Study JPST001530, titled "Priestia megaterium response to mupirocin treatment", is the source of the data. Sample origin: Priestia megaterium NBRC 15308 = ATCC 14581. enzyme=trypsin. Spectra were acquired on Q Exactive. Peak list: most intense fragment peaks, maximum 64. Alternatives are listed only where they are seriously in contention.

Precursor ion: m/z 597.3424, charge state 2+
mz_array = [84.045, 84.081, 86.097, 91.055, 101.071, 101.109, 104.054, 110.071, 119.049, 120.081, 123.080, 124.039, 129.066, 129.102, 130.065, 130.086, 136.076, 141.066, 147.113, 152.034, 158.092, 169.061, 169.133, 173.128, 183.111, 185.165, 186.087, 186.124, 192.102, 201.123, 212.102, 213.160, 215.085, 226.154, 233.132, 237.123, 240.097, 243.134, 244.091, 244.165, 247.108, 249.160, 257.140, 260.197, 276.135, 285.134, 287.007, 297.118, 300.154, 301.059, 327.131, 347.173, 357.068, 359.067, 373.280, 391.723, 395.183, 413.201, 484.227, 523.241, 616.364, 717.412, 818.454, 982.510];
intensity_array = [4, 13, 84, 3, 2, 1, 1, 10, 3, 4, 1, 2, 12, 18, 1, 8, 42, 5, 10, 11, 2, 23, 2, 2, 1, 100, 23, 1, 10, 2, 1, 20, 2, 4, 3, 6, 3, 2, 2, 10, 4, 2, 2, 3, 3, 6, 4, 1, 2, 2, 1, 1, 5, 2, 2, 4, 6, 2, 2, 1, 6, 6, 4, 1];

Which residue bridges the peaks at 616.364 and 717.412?
Peak-to-peak difference 101.048; matches threonine (T), residue mass 101.048.

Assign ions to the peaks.
| m/z | ion |
|---|---|
| 147.113 | y1 |
| 260.197 | y2 |
| 373.280 | y3 |
| 616.364 | y6 |
| 717.412 | y7 |
| 818.454 | y8 |
| 213.160 | b2 |
| 129.102 | y1-H2O |
| 130.086 | y1-NH3 |
| 185.165 | a2 |
| 243.134 | internal-EL |
| 244.091 | internal-GGE |
| 300.154 | internal-GEL |
| 84.045 | immonium E-H2O |
| 84.081 | immonium K-NH3 |
| 86.097 | immonium L/I |
| 101.109 | immonium K |
| 136.076 | immonium Y |

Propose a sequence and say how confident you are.
1) VIYTTGGELLK | confident

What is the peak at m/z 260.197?
You are looking at y2 at m/z 260.197, which corresponds to the last 2 residues (LK), charge 1+.